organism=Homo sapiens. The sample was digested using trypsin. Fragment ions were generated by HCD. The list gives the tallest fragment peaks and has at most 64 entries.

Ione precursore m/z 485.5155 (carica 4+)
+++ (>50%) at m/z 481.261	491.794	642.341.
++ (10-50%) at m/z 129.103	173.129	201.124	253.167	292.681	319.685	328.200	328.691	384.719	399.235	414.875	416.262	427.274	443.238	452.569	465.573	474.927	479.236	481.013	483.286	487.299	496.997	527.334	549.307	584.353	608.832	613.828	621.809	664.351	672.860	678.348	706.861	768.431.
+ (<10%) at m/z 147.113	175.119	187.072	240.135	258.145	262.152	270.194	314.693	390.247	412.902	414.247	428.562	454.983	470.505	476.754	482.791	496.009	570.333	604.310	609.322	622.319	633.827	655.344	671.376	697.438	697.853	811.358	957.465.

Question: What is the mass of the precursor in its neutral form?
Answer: The m/z less the proton mass (1.00728), all multiplied by 4, is 1938.033 Da.

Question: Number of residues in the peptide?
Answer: It has 16 residues.

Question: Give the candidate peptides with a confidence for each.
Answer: IREKEGEDERLPPKSR
Match probability: 99%
Also possible: none close

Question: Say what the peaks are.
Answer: 175.119 is y1, 187.072 is EG internal, 240.135 is EK-H2O internal, 253.167 is b2-NH3, 258.145 is EK internal, 262.152 is y2, 270.194 is b2, 292.681 is y5++, 319.685 is b5-H2O++, 328.200 is y8+++, 328.691 is b5++, 390.247 is y3, 399.235 is b3, 414.247 is REK internal, 414.875 is b10+++, 427.274 is y7++, 428.562 is y11+++, 452.569 is b11+++, 479.236 is b8++, 481.013 is precursor-H2O++++, 481.261 is precursor-NH3++++, 482.791 is y8-H2O++, 483.286 is y8-NH3++, 487.299 is y4, 491.794 is y8++, 527.334 is b4, 549.307 is y9++, 584.353 is y5, 609.322 is y15+++, 613.828 is y10++, 621.809 is b10++, 633.827 is y11-NH3++, 642.341 is y11++, 678.348 is b11++, 697.438 is y6, 697.853 is y12-H2O++, 706.861 is y12++, 957.465 is b8